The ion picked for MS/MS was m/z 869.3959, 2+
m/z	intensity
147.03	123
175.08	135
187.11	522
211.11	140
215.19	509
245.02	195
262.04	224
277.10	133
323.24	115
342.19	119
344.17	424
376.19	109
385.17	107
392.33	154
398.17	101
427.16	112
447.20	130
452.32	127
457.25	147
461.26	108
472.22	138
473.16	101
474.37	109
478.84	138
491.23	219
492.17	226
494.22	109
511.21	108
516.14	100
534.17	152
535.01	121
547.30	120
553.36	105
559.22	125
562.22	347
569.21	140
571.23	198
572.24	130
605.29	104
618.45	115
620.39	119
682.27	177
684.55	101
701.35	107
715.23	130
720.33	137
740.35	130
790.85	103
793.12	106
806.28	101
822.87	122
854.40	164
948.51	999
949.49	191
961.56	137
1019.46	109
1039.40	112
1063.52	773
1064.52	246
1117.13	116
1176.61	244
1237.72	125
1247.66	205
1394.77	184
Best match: DVEFAIDPMDIDETK (very high, 99%)
Mass error: -2.4 ppm | Explained intensity: 47% | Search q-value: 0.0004 | From protein: Putative phage major capsid protein (Ccel_3291, B8I124) | Position in protein: 81-95 | Taxon: Ruminiclostridium cellulolyticum | Measured neutral mass: 1736.777 Da | Stretches of unproven order: D1-V2, P8-M9, D12-T14
Fragment assignments: y1 at 147.03 | y4 at 492.17 | y5 at 605.29 | y6 at 720.33 | y8 at 948.51 | y9 at 1063.52 | y10 at 1176.61 | y11 at 1247.66 | y12 at 1394.77 | b2 at 215.19 | b3 at 344.17 | b4 at 491.23 | b5 at 562.22 | a2 at 187.11 | y8 isotope at 949.49 | y9 isotope at 1064.52

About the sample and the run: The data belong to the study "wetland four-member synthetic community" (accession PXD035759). Sample details: organism: Ruminiclostridium cellulolyticum + Desulfovibrio vulgaris + Methanospirillum hungatei + Methanosaeta concilii; strain: H10 + Hildenborough + JF-1 + GP6; material: cells (quad-culture cell pellet); medium: modified VM medium with 10 g/L cellulose. Proteins were subjected to digestion with trypsin. Fragmentation was carried out by HCD, with LTQ Orbitrap Elite as the instrument. Expect fragment mass errors of up to 0.5 m/z.